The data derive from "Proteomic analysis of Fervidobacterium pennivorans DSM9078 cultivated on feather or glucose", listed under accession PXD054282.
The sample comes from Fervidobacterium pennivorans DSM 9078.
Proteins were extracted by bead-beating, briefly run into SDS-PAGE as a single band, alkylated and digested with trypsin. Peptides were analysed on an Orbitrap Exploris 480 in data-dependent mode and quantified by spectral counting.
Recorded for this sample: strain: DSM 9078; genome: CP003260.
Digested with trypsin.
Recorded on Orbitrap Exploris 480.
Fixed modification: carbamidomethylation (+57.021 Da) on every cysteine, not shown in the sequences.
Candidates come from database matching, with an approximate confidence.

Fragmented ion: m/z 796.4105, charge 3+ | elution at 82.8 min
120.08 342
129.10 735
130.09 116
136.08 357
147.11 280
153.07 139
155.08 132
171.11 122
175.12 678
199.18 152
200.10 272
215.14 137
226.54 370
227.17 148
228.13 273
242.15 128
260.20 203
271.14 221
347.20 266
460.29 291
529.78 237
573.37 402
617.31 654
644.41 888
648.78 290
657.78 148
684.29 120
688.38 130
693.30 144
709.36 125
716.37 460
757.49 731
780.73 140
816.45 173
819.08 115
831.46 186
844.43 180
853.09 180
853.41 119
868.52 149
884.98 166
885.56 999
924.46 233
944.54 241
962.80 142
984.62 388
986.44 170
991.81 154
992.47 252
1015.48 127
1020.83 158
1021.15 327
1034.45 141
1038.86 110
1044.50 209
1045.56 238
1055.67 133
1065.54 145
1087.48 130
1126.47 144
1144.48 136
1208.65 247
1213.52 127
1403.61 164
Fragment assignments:
  175.12 y1
  347.20 y3
  460.29 y4
  573.37 y5
  644.41 y6
  757.49 y7
  885.56 y8
  984.62 y9
  1055.67 y10
  1087.48 b9
  1144.48 b10
  1403.61 b13
  868.52 y8-NH3
  1126.47 b10-H2O
  1213.52 b11-H2O
  657.78 b12-H2O^2
  693.30 b13-H2O^2
  120.08 imm F
Peptide call: EFQIHDTDTGSTAVQIALLTAR
Estimated probability: 0.99
Formula: C103H167N29O36; Precursor mass error: -1.3 ppm; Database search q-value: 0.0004; From protein: Small ribosomal subunit protein uS15 (rpsO, H9UEM3); Protein positions: 9-30; Order not fixed by the main ion series: E1-T9, S11-T12, T20-A21